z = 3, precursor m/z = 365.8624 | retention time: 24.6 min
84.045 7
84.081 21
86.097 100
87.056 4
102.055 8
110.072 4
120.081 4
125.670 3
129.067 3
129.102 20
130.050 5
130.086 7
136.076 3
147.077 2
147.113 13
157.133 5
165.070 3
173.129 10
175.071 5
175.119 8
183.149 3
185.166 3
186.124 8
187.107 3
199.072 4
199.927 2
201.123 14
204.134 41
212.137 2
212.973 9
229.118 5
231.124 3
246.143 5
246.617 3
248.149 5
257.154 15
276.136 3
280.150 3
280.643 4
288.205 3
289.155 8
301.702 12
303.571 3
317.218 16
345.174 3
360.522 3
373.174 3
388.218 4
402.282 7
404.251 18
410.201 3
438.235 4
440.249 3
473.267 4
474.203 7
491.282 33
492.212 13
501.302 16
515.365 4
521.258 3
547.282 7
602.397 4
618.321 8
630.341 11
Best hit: M[Oxidation]KESLSSIGK [high]
Calculated monoisotopic mass: 1094.5642 Da
Error: +1.1 ppm
Bond coverage: 7 of 9
Organism: Bos taurus
Fragment assignments:
84.045 7 imm E-H2O
84.081 21 imm K-NH3
86.097 100 imm L/I
87.056 4 none
102.055 8 imm E
110.072 4 none
120.081 4 none
125.670 3 none
129.067 3 none
129.102 20 y1-H2O
130.050 5 none
130.086 7 y1-NH3
136.076 3 none
147.077 2 int(SS-CO)
147.113 13 y1
157.133 5 none
165.070 3 none
173.129 10 int(SL-CO)
175.071 5 int(SS)
175.119 8 none
183.149 3 none
185.166 3 none
186.124 8 y2-H2O
187.107 3 y2-NH3
199.072 4 none
199.927 2 none
201.123 14 int(SL)
204.134 41 y2
212.137 2 b2-CH4SO
212.973 9 none
229.118 5 none
231.124 3 none
246.143 5 y5(2+)
246.617 3 none
248.149 5 none
257.154 15 none
276.136 3 b2
280.150 3 none
280.643 4 none
288.205 3 none
289.155 8 none
301.702 12 none
303.571 3 none
317.218 16 y3
345.174 3 int(KES)
360.522 3 none
373.174 3 none
388.218 4 none
402.282 7 none
404.251 18 y4
410.201 3 none
438.235 4 none
440.249 3 none
473.267 4 y5-H2O
474.203 7 b4-H2O
491.282 33 y5
492.212 13 b4
501.302 16 none
515.365 4 none
521.258 3 none
547.282 7 none
602.397 4 none
618.321 8 none
630.341 11 none

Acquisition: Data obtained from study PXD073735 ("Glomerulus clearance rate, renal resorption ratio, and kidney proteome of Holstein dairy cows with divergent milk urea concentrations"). Species sampled: Bos taurus. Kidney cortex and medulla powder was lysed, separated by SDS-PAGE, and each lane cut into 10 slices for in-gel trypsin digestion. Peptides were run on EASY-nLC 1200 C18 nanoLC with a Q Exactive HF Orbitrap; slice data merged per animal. Sample conditions: strain: German Holstein; material: kidney cortex and medulla; medium: total mixed ration, 15% crude protein. Protease for the digest: trypsin. Measured on Q Exactive HF.